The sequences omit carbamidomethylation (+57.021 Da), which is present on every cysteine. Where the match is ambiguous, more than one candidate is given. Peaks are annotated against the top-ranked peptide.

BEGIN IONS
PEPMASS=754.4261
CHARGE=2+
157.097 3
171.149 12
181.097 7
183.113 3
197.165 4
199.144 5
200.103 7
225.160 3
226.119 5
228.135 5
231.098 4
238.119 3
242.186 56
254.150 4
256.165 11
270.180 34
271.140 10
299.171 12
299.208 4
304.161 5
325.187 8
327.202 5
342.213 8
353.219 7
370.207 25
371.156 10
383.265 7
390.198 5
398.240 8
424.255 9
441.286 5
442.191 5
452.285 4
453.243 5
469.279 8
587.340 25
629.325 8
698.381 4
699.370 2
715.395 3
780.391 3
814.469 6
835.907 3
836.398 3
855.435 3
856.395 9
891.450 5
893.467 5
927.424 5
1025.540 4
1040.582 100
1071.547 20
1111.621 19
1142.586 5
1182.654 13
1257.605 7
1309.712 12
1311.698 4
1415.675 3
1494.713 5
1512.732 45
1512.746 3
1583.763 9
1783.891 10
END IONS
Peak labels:
mz,ion
587.34,y5
715.40,y6 +Q
814.47,y7 +V
1309.71,y13
199.14,b2 +VV
256.17,b3 +G
327.20,b4 +A
398.24,b5 +A
469.28,b6 +A
242.19,y2-H2O
171.15,a2
299.21,a4
Hits: {"VVGAAAPQVQPTEIK": "secure, 99%"}
PTMs: none
Theoretical neutral mass: 1506.8406 Da
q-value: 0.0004
Protein match: Anti-silencing function protein 1 (BJF96_g6965, A0A2J8FAI9)
Protein positions: 291-305
Neutral mass: 1506.838 Da
Residues whose order the peaks leave open: P7-Q8, P11-K15

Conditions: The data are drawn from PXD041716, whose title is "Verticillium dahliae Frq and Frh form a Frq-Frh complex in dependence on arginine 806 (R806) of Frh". Origin (species): Verticillium dahliae JR2. Cleavage enzyme: trypsin. The instrument was Q Exactive HF. Note that fragments of known charge are reported as if singly charged.